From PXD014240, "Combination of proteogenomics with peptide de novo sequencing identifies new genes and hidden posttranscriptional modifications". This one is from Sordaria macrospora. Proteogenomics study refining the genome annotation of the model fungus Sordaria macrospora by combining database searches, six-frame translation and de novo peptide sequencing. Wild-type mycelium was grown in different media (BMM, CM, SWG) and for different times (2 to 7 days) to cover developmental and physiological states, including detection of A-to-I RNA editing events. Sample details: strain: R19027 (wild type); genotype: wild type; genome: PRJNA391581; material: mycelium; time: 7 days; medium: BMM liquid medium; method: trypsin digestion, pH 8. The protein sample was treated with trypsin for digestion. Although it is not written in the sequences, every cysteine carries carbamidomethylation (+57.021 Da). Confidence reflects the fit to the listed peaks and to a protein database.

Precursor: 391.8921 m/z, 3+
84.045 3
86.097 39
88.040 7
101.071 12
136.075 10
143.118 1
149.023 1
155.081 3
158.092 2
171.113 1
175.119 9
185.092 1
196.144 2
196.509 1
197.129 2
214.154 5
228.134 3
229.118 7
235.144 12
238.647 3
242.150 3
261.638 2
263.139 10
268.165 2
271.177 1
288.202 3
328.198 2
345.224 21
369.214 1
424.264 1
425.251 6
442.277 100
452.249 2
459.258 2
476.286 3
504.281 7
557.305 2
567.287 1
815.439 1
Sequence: YVQILDPGIR
How sure: 99%
Could also be: n/a
PTMs: none
Formula: C54H88N14O15
Precursor mass error: -0.8 ppm
Matched intensity: 94%
Cleavages seen: 7 of 9
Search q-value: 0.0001
Organism: Sordaria macrospora
Stretches of unproven order: Y1-V2, Q3-I4
Ion assignments: 175.119 is y1 +R, 288.202 is y2 +I, 345.224 is y3 +G, 442.277 is y4 +P, 557.305 is y5 +D, 263.139 is b2 +YV, 504.281 is b4 +QI, 158.092 is y1-NH3, 271.177 is y2-NH3, 328.198 is y3-NH3, 424.264 is y4-H2O, 425.251 is y4-NH3, 235.144 is a2, 476.286 is a4, 143.118 is internal GI-CO, 155.081 is internal PG, 171.113 is internal GI, 214.154 is internal QI-CO, 228.134 is internal VQ, 229.118 is internal LD, 242.150 is internal QI, 268.165 is internal PGI, 84.045 is imm Q-NH3, 86.097 is imm L/I, 88.040 is imm D, 101.071 is imm Q, 136.075 is imm Y